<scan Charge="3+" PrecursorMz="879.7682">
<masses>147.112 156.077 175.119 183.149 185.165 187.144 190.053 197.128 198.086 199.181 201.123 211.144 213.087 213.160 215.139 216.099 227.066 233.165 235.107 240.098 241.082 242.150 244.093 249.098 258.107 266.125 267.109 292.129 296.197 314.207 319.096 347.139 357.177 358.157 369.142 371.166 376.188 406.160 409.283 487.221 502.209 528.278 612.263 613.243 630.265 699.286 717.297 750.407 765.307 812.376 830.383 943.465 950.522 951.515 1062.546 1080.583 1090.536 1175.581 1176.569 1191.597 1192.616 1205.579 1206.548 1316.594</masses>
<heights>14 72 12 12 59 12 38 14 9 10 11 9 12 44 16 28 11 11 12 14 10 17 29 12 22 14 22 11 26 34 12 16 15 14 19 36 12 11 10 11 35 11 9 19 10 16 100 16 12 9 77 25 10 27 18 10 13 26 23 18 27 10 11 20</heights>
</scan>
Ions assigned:
156.08 y1
185.17 a2
187.14 int(IT-28)
197.13 int(IT-18)
198.09 int(SQ-18)
201.12 int(LS)
213.16 b2
215.14 int(IT)
216.10 int(SQ)
240.10 int(QE-18)
242.15 int(LQ)
244.09 int(QD)
258.11 int(QE)
266.13 y2-18
267.11 y2-17
292.13 int(YQ)
296.20 b3-18
314.21 b3
347.14 int(SQM)
357.18 int(LQD)
371.17 y3
376.19 int(DFL)
409.28 b4-18
502.21 y4
612.26 y5-18
613.24 y5-17
630.27 y5
699.29 y6-18
717.30 y6
812.38 y7-18
830.38 y7
943.47 y8
1062.55 b9
1090.54 y9
1191.60 b10
1316.59 y11-17
Ranked matches:
#1 VITLSYQEQELQDFLLSQMSQH (99%)
PTMs: none
Elemental formula: C116H181N29O39S
Calculated mass: 2636.2792 Da
Explained intensity: 69%
Bonds covered: 12 of 21
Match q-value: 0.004
Protein: Mediator of RNA polymerase II transcription subunit 17 (MED17, Q9NVC6)
Species: Homo sapiens
Neutral mass: 2636.283 Da
Termini: one end was not made by the enzyme

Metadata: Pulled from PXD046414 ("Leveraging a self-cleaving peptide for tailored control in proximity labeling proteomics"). Sampled organism(s): Homo sapiens. Recorded for this sample: material: cells; extract: streptavidin pull-down of biotinylated proteins. Protein cleavage by trypsin. Acquired on Q Exactive HF. Peaks come from MaxQuant's processed lists, in which most multiply charged fragments are given as 1+.